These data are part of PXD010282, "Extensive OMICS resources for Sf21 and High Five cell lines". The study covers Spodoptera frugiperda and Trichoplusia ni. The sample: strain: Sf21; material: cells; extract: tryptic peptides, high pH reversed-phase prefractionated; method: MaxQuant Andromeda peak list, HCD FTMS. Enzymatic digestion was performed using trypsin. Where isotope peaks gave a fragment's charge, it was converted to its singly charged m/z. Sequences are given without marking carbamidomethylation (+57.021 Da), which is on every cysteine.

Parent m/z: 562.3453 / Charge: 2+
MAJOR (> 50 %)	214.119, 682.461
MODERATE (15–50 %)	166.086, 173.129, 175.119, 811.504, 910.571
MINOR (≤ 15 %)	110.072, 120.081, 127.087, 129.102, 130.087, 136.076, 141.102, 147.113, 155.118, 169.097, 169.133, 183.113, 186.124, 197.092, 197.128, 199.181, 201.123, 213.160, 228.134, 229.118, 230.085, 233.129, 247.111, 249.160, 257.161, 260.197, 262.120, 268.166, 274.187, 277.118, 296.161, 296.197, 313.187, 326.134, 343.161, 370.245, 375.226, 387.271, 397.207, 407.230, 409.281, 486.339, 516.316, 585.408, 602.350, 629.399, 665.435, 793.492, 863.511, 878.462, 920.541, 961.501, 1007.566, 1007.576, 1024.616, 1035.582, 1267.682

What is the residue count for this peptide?
Residue count: 10.

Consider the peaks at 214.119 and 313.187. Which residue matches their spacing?
The step is 99.068; valine (V) has residue mass 99.068 and matches it.

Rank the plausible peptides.
VNVEPVVIVR (very strong, 99%)

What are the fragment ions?
175.119 = y(1) | 274.187 = y(2) | 387.271 = y(3) | 486.339 = y(4) | 585.408 = y(5) | 682.461 = y(6) | 811.504 = y(7) | 910.571 = y(8) | 1024.616 = y(9) | 214.119 = b(2) | 313.187 = b(3) | 257.161 = y(2)-NH3 | 370.245 = y(3)-NH3 | 665.435 = y(6)-NH3 | 793.492 = y(7)-H2O | 197.092 = b(2)-NH3 | 296.161 = b(3)-NH3 | 186.124 = a(2) | 169.133 = internal-PV-CO | 197.128 = internal-PV | 201.123 = internal-VE-CO | 213.160 = internal-VI | 229.118 = internal-VE | 296.197 = internal-PVV | 343.161 = internal-NVE | 409.281 = internal-PVVI

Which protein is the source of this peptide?
14 kDa phosphohistidine phosphatase isoform X1 (LOC118270851, A0A2H1VDJ4, Spodoptera frugiperda), residues 62 to 71.

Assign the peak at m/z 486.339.
The peak at m/z 486.339 is y(4): the last 4 residues (VIVR), charge 1+.

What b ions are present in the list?
b2 and b3.